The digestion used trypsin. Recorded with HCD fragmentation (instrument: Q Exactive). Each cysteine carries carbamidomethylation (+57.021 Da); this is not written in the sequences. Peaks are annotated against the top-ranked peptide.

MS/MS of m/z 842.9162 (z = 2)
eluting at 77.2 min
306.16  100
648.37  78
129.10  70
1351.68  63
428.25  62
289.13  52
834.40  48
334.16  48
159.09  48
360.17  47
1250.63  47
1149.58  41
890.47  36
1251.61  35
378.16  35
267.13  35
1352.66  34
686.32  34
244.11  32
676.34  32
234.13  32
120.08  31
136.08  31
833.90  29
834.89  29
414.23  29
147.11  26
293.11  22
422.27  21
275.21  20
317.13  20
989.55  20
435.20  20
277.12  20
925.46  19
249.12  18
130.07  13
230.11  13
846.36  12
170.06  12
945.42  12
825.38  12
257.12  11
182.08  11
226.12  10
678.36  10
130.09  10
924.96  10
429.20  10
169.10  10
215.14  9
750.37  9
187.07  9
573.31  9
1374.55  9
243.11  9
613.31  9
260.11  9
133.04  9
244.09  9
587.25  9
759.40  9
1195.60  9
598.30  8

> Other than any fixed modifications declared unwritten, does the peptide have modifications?
Negative.

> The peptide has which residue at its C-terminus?
Lysine (K)

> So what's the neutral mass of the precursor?
Take the m/z, subtract 1.00728, multiply what remains by 2, and you get 1683.818 Da.

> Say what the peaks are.
y1 = 147.11 | y2 = 275.21 | y3 = 422.27 | y5 = 648.37 | y7 = 890.47 | y8 = 989.55 | y9 = 1149.58 | y10 = 1250.63 | y11 = 1351.68 | y11^2+ = 676.34 | b2 = 334.16 | b3 = 435.20 | y1-H2O = 129.10 | y1-NH3 = 130.09 | y6-NH3 = 759.40 | a2 = 306.16 | precursor-H2O^2+ = 833.90 | precursor-NH3^2+ = 834.40 | internal QP = 226.12 | internal NQ = 243.11 | internal FT = 249.12 | internal CV = 260.11 | internal EF = 277.12 | immonium F = 120.08 | immonium C(cam) = 133.04 | immonium W = 159.09

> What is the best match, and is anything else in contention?
1. WFTTCVNQPEFKK (99%)

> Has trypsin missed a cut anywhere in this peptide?
The enzyme failed to cut after K12, giving a count of 1.